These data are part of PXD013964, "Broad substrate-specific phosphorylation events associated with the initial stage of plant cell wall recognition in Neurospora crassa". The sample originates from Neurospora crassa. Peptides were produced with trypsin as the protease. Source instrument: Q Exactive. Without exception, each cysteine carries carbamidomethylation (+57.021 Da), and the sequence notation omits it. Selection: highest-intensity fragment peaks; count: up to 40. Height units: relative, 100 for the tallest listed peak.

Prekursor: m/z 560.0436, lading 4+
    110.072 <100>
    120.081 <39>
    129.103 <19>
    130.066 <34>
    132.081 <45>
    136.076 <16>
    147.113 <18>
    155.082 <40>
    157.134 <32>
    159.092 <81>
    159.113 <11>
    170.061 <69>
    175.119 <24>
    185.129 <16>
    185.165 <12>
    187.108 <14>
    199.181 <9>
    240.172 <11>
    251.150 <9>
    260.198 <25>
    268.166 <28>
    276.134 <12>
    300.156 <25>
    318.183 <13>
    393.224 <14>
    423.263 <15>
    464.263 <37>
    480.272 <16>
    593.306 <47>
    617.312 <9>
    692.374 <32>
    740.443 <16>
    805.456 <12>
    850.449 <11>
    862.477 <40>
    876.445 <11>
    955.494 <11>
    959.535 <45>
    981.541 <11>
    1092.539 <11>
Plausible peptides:
- WSVIDRWPTHPGLVEAFAR (prob. 99%)
Mods: none | Theoretical neutral mass: 2236.1542 Da | Precursor mass error: -4.0 ppm | Intensity explained: 59%
What each peak is:
110.07  H immonium
159.09  W immonium
593.31  y5
959.54  y9
155.08  int(PG)
862.48  y8
120.08  F immonium
464.26  y4
692.37  y6
268.17  int(PGL)
300.16  int(VEA)
175.12  y1
480.27  y9^2
393.22  y3
187.11  int(SV)
805.46  y7
159.11  int(SV-CO)
876.45  y15^2